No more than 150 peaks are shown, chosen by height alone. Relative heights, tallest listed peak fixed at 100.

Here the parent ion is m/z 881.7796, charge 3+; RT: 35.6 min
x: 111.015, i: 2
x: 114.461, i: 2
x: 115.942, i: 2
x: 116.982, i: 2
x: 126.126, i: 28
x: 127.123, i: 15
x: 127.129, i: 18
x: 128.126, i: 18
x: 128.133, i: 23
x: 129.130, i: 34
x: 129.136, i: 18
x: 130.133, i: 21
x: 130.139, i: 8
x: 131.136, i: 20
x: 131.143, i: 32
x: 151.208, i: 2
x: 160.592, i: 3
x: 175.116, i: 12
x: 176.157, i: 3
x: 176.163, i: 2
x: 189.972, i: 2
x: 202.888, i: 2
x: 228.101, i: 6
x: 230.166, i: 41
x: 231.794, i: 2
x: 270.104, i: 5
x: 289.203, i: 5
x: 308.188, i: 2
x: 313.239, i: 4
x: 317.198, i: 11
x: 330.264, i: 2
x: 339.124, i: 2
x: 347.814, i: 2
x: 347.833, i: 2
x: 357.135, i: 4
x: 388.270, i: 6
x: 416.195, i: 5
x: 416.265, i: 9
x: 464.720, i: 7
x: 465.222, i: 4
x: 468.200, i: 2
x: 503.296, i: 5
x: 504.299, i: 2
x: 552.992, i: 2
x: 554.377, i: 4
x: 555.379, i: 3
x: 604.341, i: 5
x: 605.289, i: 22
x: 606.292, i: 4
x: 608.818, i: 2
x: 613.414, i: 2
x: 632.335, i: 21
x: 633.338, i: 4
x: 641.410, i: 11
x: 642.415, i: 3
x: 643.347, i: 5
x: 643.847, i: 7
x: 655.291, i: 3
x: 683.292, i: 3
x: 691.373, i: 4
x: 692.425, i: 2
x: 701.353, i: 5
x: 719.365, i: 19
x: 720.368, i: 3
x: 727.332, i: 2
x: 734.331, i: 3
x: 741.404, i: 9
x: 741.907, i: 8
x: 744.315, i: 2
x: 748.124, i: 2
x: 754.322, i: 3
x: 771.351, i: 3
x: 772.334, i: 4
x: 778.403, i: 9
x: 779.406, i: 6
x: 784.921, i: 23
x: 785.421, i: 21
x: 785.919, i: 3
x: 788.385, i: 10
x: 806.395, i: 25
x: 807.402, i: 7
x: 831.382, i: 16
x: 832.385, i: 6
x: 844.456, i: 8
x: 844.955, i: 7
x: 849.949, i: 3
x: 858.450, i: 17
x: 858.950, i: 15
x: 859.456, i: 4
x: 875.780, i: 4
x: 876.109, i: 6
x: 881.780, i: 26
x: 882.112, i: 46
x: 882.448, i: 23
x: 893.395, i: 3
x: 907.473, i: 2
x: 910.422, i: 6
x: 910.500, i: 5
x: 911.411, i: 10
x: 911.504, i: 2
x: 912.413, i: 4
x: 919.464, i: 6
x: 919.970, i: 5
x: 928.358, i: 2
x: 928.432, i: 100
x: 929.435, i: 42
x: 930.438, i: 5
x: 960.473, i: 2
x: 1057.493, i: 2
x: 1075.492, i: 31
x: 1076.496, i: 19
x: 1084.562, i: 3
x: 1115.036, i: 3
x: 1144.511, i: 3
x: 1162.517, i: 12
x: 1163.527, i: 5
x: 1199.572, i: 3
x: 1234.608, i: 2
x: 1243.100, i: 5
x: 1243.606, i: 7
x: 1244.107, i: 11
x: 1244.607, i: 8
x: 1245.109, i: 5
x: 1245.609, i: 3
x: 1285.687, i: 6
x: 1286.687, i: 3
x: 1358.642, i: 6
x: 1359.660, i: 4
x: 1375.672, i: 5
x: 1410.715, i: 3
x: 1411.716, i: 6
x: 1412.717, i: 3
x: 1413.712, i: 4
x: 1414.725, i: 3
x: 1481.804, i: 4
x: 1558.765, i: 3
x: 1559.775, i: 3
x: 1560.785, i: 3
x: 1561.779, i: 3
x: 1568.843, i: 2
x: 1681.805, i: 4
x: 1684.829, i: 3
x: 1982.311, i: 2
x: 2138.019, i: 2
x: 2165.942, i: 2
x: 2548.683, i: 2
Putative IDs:
- (+229.16)-SVSESSPGDSPVK(+229.16)PPEGSSGAAR, 99%
Modified residues: a TMT 6/10/11-plex tag on the N-terminus and a TMT 6/10/11-plex tag on K13
Explained intensity: 82%
Bond coverage: 15 of 22
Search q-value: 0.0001
Residues the ladder does not order: P7-G8, P11-V12, G17-A22
Peak labels:
- 126.126: reporter ion
- 127.123: reporter ion
- 127.129: reporter ion
- 128.126: reporter ion
- 128.133: reporter ion
- 129.130: reporter ion
- 129.136: reporter ion
- 130.133: reporter ion
- 130.139: reporter ion
- 131.136: reporter ion
- 131.143: reporter ion
- 175.116: y(1)
- 230.166: intact tag
- 270.104: int PGD
- 289.203: a(1)
- 317.198: b(1)
- 357.135: int SPGD
- 388.270: a(2)
- 416.195: y(9)++
- 416.265: b(2)
- 464.720: y(10)++
- 465.222: y(10)++ isotope
- 468.200: int PPEGS
- 503.296: b(3)
- 504.299: b(3) isotope
- 554.377: int PVK(+229.16)
- 604.341: a(4)
- 605.289: y(7)
- 606.292: y(7) isotope
- 632.335: b(4)
- 633.338: b(4) isotope
- 641.410: int SPVK(+229.16)
- 642.415: int SPVK(+229.16) isotope
- 643.347: y(11)++
- 643.847: y(11)++ isotope
- 691.373: a(5)
- 701.353: b(5)-H2O
- 719.365: b(5)
- 720.368: b(5) isotope
- 734.331: y(8)
- 741.404: y(13)++
- 741.907: y(13)++ isotope
- 778.403: a(6)
- 779.406: a(6) isotope
- 784.921: y(14)++
- 785.421: y(14)++ isotope
- 785.919: y(14)++ 2nd isotope
- 788.385: b(6)-H2O
- 806.395: b(6)
- 807.402: b(6) isotope
- 831.382: y(9)
- 832.385: y(9) isotope
- 858.450: b(13)++
- 858.950: b(13)++ isotope
- 859.456: b(13)++ 2nd isotope
- 875.780: p-H2O+++
- 876.109: p-NH3+++
- 881.780: p+++
- 882.112: p+++ isotope
- 882.448: p+++ 2nd isotope
- 910.422: y(10)-H2O
- 911.411: y(10)-NH3
- 912.413: y(10)-NH3 isotope
- 919.464: y(17)++
- 919.970: y(17)++ isotope
- 928.432: y(10)
- 929.435: y(10) isotope
- 930.438: y(10) 2nd isotope
- 960.473: b(8)
- 1075.492: b(9)
- 1076.496: b(9) isotope
- 1144.511: b(10)-H2O
- 1162.517: b(10)
- 1163.527: b(10) isotope
- 1285.687: y(11)
- 1286.687: y(11) isotope
- 1358.642: b(12)
- 1481.804: y(13)
- 1568.843: y(14)

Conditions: The sample was obtained from Mus musculus. Experimental condition: run type: fraction series; material: striatum; mixed conditions: vehicle + L-dopa and sitagliptin + L-dopa; fraction: fraction 01. Protease for the digest: trypsin. Peptides were fragmented with HCD and the spectra were recorded on Orbitrap Exploris 240.